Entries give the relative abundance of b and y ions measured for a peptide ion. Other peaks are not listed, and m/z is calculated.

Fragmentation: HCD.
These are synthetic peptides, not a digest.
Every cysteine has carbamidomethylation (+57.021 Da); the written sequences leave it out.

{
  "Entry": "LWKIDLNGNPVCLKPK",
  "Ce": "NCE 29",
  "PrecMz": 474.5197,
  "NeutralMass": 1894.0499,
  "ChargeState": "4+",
  "ions": [[147.113, 5, "y1"], [244.166, 25, "y2"], [281.170, 1, "y7+++"], [300.171, 14, "b2"], [323.191, 5, "y5++"], [328.692, 3, "b5++"], [372.261, 9, "y3"], [385.234, 1, "b6++"], [421.252, 51, "y7++"], [428.266, 4, "b3"], [442.255, 4, "b7++"], [470.766, 8, "b8++"], [478.273, 5, "y8++"], [485.345, 11, "y4"], [506.784, 9, "y9++"], [527.788, 33, "b9++"], [532.636, 6, "y14+++"], [541.350, 3, "b4"], [563.805, 6, "y10++"], [576.314, 2, "b10++"], [583.655, 2, "b15+++"], [594.663, 9, "y15+++"], [620.348, 3, "y11++"], [625.848, 1, "b11++"], [645.375, 100, "y5"], [656.377, 8, "b5"], [677.861, 3, "y12++"], [734.403, 8, "y13++"], [744.444, 8, "y6"], [769.461, 4, "b6"], [798.451, 2, "y14++"], [841.496, 21, "y7"], [883.504, 2, "b7"], [940.525, 7, "b8"], [1012.561, 2, "y9"], [1054.568, 6, "b9"]]
}

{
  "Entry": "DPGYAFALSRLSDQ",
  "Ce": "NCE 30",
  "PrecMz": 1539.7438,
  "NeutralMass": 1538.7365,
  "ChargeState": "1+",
  "ions": [[651.277, 1, "b6"], [722.314, 2, "b7"], [835.398, 2, "b8"], [1078.532, 1, "b10"], [1278.648, 22, "b12"], [1327.664, 4, "y12"], [1393.675, 16, "b13"], [1424.717, 100, "y13"]]
}

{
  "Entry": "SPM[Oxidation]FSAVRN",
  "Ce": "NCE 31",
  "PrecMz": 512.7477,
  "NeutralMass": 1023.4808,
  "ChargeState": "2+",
  "ions": [[133.061, 3, "y1"], [185.092, 20, "b2"], [289.162, 11, "y2"], [332.127, 10, "b3"], [388.230, 9, "y3"], [420.705, 11, "y7++"], [446.721, 5, "b8++"], [459.267, 24, "y4"], [469.232, 100, "y8++"], [479.196, 8, "b4"], [546.299, 72, "y5"], [566.228, 3, "b5"], [637.265, 1, "b6"], [693.368, 89, "y6"], [736.333, 1, "b7"], [840.403, 40, "y7"], [937.456, 1, "y8"]]
}

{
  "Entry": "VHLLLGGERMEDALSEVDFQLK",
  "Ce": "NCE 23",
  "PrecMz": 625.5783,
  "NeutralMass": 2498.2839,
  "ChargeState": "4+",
  "ions": [[147.113, 3, "y1"], [237.135, 2, "b2"], [260.197, 2, "y2"], [350.219, 2, "b3"], [375.213, 6, "y6++"], [388.255, 2, "y3"], [439.735, 2, "y7++"], [450.899, 1, "b12+++"], [463.303, 1, "b4"], [474.578, 2, "b13+++"], [483.251, 13, "y8++"], [512.273, 40, "b14+++"], [539.793, 2, "y9++"], [541.284, 9, "b15+++"], [553.811, 1, "b10++"], [576.387, 2, "b5"], [584.298, 1, "b16+++"], [617.321, 3, "b17+++"], [618.332, 4, "b11++"], [650.351, 36, "y5"], [675.845, 15, "b12++"], [711.364, 100, "b13++"], [747.372, 1, "b20+++"], [749.419, 32, "y6"], [767.906, 34, "b14++"], [811.422, 12, "b15++"], [875.943, 16, "b16++"], [878.462, 12, "y7"], [925.477, 1, "b17++"], [965.494, 21, "y8"], [982.991, 2, "b18++"]]
}

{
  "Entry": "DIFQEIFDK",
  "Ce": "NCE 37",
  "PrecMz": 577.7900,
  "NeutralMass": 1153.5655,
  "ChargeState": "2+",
  "ions": [[147.113, 39, "y1"], [229.118, 53, "b2"], [262.140, 69, "y2"], [376.187, 13, "b3"], [409.208, 100, "y3"], [522.292, 47, "y4"], [651.335, 59, "y5"], [779.393, 32, "y6"], [926.462, 69, "y7"]]
}

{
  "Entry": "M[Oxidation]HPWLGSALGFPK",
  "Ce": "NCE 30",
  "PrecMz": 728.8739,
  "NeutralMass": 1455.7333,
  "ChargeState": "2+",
  "ions": [[147.113, 11, "y1"], [244.166, 41, "y2"], [285.102, 58, "b2"], [448.255, 5, "y4"], [561.340, 5, "y5"], [586.827, 12, "y11++"], [655.356, 4, "y12++"], [719.409, 3, "y7"], [776.430, 19, "y8"], [889.514, 10, "y9"], [1066.514, 5, "b10"], [1075.594, 10, "y10"], [1172.646, 100, "y11"], [1213.582, 10, "b11"]]
}

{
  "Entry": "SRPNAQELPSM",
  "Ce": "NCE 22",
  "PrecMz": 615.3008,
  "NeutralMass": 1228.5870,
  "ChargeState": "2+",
  "ions": [[150.058, 3, "y1"], [237.090, 3, "y2"], [244.140, 4, "b2"], [334.143, 100, "y3"], [392.191, 5, "b7++"], [447.227, 5, "y4"], [448.733, 9, "b8++"], [455.236, 1, "b4"], [497.259, 8, "b9++"], [526.273, 1, "b5"], [540.775, 6, "b10++"], [576.270, 1, "y5"], [654.332, 3, "b6"], [704.328, 1, "y6"], [783.374, 12, "b7"], [896.458, 92, "b8"], [986.461, 3, "y9"], [1080.543, 2, "b10"]]
}